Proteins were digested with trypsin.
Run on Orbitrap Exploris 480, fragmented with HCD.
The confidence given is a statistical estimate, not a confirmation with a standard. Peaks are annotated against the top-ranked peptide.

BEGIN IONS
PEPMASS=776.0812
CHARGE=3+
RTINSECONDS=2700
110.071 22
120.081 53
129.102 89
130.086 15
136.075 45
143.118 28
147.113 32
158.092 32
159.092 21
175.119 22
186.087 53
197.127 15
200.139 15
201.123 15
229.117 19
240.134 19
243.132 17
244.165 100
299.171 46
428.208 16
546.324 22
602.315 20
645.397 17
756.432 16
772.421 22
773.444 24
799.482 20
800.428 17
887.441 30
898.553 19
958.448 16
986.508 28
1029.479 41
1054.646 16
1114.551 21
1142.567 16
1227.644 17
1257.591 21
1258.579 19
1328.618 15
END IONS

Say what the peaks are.
147.11 = y1 +K | 244.17 = y2 +P | 602.32 = y6 | 772.42 = y8 +GI | 887.44 = y9 +D | 986.51 = y10 +V | 186.09 = b2 +NA | 299.17 = b3 +L | 428.21 = b4 +E | 1114.55 = b10 | 1227.64 = b11 +I | 129.10 = y1-H2O | 130.09 = y1-NH3 | 158.09 = a2 | 201.12 = internal-IS | 243.13 = internal-LE | 120.08 = Imm-F

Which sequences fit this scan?
* NALEPFQKGEIIVDGISVGDPK | 0.99

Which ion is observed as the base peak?
The ion observed at m/z 244.165 is y2. It represents the last 2 residues (PK), charge 1+.

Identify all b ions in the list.
b2, b3, b4, b10 and b11.